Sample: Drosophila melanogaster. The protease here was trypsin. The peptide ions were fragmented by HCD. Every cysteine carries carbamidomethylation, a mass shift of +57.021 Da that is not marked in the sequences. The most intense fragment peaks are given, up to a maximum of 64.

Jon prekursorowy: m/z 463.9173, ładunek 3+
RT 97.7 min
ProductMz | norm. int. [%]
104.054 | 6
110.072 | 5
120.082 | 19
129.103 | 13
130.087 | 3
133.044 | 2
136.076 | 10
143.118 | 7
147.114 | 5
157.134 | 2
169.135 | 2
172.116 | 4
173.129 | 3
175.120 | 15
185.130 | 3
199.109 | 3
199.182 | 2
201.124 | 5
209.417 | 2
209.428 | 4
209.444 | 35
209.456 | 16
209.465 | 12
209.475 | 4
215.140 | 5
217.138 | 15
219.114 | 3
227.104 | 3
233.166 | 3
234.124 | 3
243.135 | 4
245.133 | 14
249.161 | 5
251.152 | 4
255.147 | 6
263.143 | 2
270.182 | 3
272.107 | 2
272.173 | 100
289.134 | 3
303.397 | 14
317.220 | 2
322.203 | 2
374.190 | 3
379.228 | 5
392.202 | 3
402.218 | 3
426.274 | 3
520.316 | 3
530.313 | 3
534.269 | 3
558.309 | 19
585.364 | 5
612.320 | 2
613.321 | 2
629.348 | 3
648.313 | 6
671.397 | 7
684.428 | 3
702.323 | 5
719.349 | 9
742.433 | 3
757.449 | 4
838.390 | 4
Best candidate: CKLGVIANFDPR
Confidence: firm, 99%
Formula: C61H100N18O17S; Precursor error: +4.8 ppm; Cleavages seen: 8 of 11; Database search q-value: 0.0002; Source protein: Rhythmically expressed gene 2 protein (Reg-2, Q94915); Taxon: Drosophila melanogaster; Measured neutral mass: 1388.730 Da; Order not shown by the fragments: C1-K2, G4-V5, F9-D10
Labelled peaks: y1 at 175.120; y2 at 272.173; y4 at 534.269; y5 at 648.313; y6 at 719.349; b2 at 289.134; b3 at 402.218; b5 at 558.309; b6 at 671.397; b7 at 742.433; y2-NH3 at 255.147; y6-NH3 at 702.323; b2-NH3 at 272.107; a1 at 133.044; a5 at 530.313; int. IA-CO at 157.134; int. IA at 185.130; int. LGV at 270.182; imm F at 120.082